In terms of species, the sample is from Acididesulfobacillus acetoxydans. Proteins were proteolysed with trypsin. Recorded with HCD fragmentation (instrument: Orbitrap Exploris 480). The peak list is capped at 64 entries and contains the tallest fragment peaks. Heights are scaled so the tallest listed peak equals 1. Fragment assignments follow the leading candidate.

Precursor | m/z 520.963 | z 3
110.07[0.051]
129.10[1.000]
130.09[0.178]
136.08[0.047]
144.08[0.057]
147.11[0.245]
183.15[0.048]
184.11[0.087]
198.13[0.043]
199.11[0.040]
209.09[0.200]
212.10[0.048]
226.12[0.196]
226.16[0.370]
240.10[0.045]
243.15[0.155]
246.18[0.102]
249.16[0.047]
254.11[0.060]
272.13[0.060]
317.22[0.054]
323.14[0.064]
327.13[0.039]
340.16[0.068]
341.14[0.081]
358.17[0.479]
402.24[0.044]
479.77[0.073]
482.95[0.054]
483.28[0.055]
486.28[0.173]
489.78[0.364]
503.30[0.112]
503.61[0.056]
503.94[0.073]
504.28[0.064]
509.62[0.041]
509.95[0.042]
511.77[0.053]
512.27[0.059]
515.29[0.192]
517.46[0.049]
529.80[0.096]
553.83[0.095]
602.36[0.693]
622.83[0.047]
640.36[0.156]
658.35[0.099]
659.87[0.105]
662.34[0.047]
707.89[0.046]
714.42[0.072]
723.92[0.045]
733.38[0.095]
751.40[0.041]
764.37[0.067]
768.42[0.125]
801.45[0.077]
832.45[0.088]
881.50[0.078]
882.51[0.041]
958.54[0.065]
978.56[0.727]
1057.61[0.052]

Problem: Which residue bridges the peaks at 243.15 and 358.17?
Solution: Peak-to-peak difference 115.02; matches aspartate (D), residue mass 115.03.

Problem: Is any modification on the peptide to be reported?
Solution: None to report.

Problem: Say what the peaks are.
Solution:
| m/z | ion |
|---|---|
| 147.11 | y1 |
| 246.18 | y2 |
| 317.22 | y3 |
| 503.30 | y4 |
| 640.36 | y5 |
| 768.42 | y6 |
| 881.50 | y7 |
| 978.56 | y8 |
| 489.78 | y8^2 |
| 553.83 | y9^2 |
| 602.36 | y10^2 |
| 659.87 | y11^2 |
| 723.92 | y12^2 |
| 482.95 | y12^3 |
| 243.15 | b2 |
| 358.17 | b3 |
| 529.80 | b9^2 |
| 622.83 | b10^2 |
| 658.35 | b11^2 |
| 707.89 | b12^2 |
| 129.10 | y1-18 |
| 130.09 | y1-17 |
| 486.28 | y4-17 |
| 751.40 | y6-17 |
| 226.12 | b2-17 |
| 340.16 | b3-18 |
| 515.29 | parent-17^3 |
| 226.16 | int PK |
| 662.34 | int PLQHW |
| 733.38 | int PLQHWA |
| 110.07 | imm. H |
| 483.28 | y12^3 13C |

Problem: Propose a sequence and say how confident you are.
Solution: {"NKDPKPLQHWAVK": "high"}